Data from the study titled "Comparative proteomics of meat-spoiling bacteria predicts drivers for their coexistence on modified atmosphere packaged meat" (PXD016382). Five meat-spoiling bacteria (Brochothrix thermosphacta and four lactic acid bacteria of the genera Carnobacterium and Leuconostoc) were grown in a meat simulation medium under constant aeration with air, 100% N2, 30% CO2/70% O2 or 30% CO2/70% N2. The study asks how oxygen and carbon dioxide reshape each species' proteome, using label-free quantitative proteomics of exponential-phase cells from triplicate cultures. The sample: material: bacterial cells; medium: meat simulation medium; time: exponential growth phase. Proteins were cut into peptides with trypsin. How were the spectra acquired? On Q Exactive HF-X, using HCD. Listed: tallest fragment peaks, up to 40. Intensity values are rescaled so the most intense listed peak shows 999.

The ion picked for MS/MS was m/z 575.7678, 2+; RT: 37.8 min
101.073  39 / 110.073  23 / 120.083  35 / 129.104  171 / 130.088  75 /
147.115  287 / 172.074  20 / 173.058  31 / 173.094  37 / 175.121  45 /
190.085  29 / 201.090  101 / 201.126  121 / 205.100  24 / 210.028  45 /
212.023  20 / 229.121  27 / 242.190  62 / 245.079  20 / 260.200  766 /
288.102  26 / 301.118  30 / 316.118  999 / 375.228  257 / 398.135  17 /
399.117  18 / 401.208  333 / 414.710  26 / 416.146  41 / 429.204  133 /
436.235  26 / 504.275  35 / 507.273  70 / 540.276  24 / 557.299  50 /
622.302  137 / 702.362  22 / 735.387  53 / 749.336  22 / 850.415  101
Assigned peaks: 622.30 y5+ | 850.42 y7+ | 507.27 y4+ | 735.39 y6+ | 175.12 y1+ | 416.15 b4+ | 101.07 immonium Q | 120.08 immonium F | 173.06 b2+ | 301.12 b3+ | 436.24 y3+ | 399.12 b4-NH3+ | 398.14 b4-H2O+
ID: DGQDIDAFNR - probable, 90%
Mods: none
Matched intensity: 15%
Bond coverage: 7 of 9
Observed mass: 1149.521 Da
Order not shown by the fragments: D1-G2, F8-N9